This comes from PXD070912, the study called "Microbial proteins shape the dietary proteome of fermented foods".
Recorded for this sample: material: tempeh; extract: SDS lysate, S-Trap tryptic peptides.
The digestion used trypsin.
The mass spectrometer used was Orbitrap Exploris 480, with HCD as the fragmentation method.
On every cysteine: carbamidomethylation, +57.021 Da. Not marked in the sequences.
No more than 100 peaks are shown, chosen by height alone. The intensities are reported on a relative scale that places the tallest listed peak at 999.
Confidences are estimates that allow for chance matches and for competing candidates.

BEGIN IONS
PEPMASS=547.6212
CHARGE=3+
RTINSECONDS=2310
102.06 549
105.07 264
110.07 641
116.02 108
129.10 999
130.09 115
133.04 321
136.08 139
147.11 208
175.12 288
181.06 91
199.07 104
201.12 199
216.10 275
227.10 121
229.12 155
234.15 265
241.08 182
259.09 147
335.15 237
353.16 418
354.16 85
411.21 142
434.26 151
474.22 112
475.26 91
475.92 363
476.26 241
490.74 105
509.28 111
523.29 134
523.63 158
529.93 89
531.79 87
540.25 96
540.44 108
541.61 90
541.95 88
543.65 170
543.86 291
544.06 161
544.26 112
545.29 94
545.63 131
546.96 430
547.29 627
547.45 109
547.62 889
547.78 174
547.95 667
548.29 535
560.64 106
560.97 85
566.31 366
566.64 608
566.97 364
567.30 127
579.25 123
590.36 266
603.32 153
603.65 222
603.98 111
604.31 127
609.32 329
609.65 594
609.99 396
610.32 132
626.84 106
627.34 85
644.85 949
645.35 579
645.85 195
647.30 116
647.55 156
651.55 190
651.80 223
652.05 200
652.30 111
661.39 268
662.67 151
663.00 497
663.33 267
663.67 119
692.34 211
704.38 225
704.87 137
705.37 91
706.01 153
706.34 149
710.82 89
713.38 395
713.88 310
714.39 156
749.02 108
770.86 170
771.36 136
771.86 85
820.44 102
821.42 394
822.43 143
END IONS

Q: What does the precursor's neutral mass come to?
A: The m/z less the proton mass (1.00728), all multiplied by 3, is 1639.842 Da.

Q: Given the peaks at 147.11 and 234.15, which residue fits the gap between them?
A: A residue mass of 87.03, that of serine (S), matches the observed gap of 87.04.

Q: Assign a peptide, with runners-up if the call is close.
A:
  SQHPELKCAGVTVSK, 99%

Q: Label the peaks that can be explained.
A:
* 147.11 = y1
* 234.15 = y2
* 434.26 = y4
* 590.36 = y6
* 661.39 = y7
* 821.42 = y8
* 411.21 = y8++
* 475.26 = y9++
* 644.85 = y12++
* 713.38 = y13++
* 475.92 = y13+++
* 216.10 = b2
* 353.16 = b3
* 579.25 = b5
* 692.34 = b6
* 820.44 = b7
* 490.74 = b8++
* 604.31 = b11++
* 129.10 = y1-H2O
* 130.09 = y1-NH3
* 523.29 = y10-NH3++
* 704.38 = y13-H2O++
* 199.07 = b2-NH3
* 335.15 = b3-H2O
* 541.61 = precursor-H2O+++
* 547.62 = precursor+++
* 102.06 = immonium E
* 110.07 = immonium H
* 133.04 = immonium C(cam)
* 476.26 = y13+++ 13C
* 541.95 = precursor-H2O+++ 13C
* 547.95 = precursor+++ 13C
* 548.29 = precursor+++ 13C2
* 645.35 = y12++ 13C
* 645.85 = y12++ 13C2
* 704.87 = y13-H2O++ 13C
* 705.37 = y13-H2O++ 13C2
* 713.88 = y13++ 13C
* 714.39 = y13++ 13C2
* 822.43 = y8 13C